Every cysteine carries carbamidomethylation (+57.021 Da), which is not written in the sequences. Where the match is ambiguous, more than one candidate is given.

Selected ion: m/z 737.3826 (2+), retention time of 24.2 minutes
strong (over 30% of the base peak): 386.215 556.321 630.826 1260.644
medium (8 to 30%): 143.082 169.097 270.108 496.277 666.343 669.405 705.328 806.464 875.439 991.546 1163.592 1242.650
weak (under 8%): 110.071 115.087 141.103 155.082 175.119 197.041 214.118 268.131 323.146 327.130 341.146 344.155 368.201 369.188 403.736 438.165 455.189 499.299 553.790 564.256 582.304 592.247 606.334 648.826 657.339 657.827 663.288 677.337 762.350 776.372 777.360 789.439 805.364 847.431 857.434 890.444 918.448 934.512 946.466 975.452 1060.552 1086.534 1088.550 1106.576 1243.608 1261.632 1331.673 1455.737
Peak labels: y1 +R (175.119), y3 +PN (386.215), y4 +L (499.299), y5 +G (556.321), y6 +L (669.405), y7 +H (806.464), y7^2+ (403.736), y9 +GQ (991.546), y9^2+ (496.277), y10 +D (1106.576), y10^2+ (553.790), y11 +G (1163.592), y11^2+ (582.304), y12 +P (1260.644), y12^2+ (630.826), y13 +A (1331.673), y13^2+ (666.343), b2 +AA (143.082), b3 +A (214.118), b9 (805.364), b10 +L (918.448), b12 +GL (1088.550), y3-H2O (368.201), y3-NH3 (369.188), y7-NH3 (789.439), y13-H2O^2+ (657.339), y13-NH3^2+ (657.827), a2 (115.087), a9 (777.360), a10 (890.444), a12 (1060.552), internal-AP-CO (141.103), internal-PG (155.082), internal-AP (169.097), internal-PGD (270.108), internal-GQH (323.146), internal-PGDG (327.130), internal-APGD (341.146), internal-PGDGQ (455.189), internal-PGDGQH (592.247), H immonium (110.071)
Candidate: AAAPGDGQHLGLPNR - confident
PTMs: none | Calculated monoisotopic mass: 1472.7484 Da | Share of listed intensity explained: 85% | Bonds covered: 11 of 14 | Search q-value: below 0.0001 | Protein match: alpha-glucosidase (SMACR_08660, A0A8S8ZKC9) | Position in protein: 468-482 | Protein's organism: Sordaria macrospora | Precursor neutral mass: 1472.751 Da | Termini: one end was not made by the enzyme | Residues whose order the peaks leave open: G7-Q8, P13-N14

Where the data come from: Biological source: Sordaria macrospora. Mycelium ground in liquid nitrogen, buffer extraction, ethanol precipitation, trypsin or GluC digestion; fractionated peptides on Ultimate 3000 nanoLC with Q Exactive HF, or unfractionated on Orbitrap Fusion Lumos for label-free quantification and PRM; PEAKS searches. Sample details: strain: R19027 (wild type); genotype: wild type; genome: PRJNA391581; material: mycelium; time: 7 days; medium: BMM liquid medium; method: trypsin digestion, pH 8. Digested with trypsin.